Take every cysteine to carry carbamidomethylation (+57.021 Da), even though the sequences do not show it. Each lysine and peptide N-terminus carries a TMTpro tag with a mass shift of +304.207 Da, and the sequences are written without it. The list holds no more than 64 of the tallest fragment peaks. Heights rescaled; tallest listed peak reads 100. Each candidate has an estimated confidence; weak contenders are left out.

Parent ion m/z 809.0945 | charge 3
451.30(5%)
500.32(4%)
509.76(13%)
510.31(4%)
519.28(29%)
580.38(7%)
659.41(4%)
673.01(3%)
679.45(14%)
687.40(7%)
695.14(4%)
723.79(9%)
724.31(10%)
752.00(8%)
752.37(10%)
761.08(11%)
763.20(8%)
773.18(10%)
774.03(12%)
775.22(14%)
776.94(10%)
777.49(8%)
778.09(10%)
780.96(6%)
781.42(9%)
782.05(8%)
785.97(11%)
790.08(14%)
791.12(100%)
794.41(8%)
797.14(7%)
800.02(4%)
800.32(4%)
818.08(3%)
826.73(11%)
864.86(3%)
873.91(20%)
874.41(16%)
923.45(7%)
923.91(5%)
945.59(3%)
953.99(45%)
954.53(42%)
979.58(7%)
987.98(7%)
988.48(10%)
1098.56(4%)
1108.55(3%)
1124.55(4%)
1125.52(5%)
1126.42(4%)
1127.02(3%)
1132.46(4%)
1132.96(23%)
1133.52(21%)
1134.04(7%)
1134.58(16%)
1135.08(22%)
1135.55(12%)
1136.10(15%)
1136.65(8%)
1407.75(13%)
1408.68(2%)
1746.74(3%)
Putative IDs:
* VDVREDGLEEGQDVEK, 0.99
Molecular formula: C90[13C]14H171N23[15N]4O38
Calculated monoisotopic mass: 2424.2629 Da
Error: -0.5 ppm
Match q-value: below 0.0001
From protein: Ferrous iron transport periplasmic protein EfeO, contains peptidase-M75 domain and (Frequently) cupredoxin-like domain (KY5_2273, A0A291Q6D4)
Protein's organism: Streptomyces formicae
Neutral mass: 2424.262 Da
Ion assignments: y14(2+) (953.99), b2 (519.28), b13(2+) (873.91), y3 (679.45), y10 (1407.75), b6(2+) (509.76), y12(2+) (826.73), b10(2+) (724.31), b11(2+) (752.37), b15(2+) (988.48), y4-NH3 (777.49), y4 (794.41), y2 (580.38), y6 (979.58), b14(2+) (923.45), y1 (451.30), b9(2+) (659.41), y7 (1108.55), b13 (1746.74), y10 iso1 (1408.68)

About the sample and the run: The sample derives from Streptomyces formicae. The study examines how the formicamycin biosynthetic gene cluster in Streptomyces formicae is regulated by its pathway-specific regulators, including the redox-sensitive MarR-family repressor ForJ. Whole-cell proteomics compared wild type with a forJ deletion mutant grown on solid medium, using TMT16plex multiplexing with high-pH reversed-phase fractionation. Proteolytic enzyme: trypsin. Acquisition details: instrument Orbitrap Eclipse, fragmentation CID. The fragment scans are low resolution (about ±0.5 m/z).